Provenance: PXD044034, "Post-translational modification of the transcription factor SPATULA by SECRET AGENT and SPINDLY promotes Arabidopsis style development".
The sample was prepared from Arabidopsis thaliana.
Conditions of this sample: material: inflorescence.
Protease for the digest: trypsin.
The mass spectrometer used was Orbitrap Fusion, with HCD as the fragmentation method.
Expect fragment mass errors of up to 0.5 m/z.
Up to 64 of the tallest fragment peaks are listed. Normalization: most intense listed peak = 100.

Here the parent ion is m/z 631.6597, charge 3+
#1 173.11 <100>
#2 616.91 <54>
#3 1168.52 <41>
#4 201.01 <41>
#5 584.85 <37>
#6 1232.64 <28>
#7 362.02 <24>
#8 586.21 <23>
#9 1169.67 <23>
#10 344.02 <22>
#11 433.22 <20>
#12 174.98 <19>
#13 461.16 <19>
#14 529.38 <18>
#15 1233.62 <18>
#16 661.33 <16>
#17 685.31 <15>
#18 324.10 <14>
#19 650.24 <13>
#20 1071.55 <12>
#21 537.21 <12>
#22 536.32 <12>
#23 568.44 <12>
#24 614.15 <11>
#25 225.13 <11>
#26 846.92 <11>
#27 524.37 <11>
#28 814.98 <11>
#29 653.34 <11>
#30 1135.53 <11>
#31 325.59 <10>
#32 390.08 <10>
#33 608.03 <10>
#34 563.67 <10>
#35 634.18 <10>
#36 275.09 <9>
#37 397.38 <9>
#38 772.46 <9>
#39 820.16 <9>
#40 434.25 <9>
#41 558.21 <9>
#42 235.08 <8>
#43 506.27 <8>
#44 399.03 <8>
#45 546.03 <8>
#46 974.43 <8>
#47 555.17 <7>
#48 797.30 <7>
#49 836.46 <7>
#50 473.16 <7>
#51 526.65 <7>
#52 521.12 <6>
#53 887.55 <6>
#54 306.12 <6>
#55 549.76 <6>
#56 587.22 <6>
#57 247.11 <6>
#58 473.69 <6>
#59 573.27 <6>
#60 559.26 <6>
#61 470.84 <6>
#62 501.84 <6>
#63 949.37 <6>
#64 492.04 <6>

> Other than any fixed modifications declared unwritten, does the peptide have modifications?
Yes, the peptide carries oxidation on M14.

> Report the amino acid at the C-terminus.
R, arginine.

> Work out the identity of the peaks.
173.11,a2+
174.98,y1+
201.01,b2+
325.59,y5++
390.08,y3+
506.27,b5-H2O+
524.37,b5+
529.38,b10++
537.21,y4+
563.67,b11-H2O++
568.44,y10++
616.91,y11++
650.24,y5+
661.33,b6+
685.31,y12++
797.30,y14++
836.46,y7+
846.92,y15++
1135.53,y10+
1232.64,y11+
1233.62,y11+ isotope

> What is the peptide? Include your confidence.
1) SLVSHHPPSDSVLM(ox)SKR	99%

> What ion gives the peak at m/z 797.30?
The peak at m/z 797.30 is y14++: the last 14 residues (SHHPPSDSVLMSKR), charge 2+.

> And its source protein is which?
Transcription factor SPATULA (SPT, Q9FUA4), residues 94 to 110 (shared; other genes: 2).

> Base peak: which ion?
Ion a2+ is the peak at m/z 173.11: the first 2 residues (SL), charge 1+, minus CO.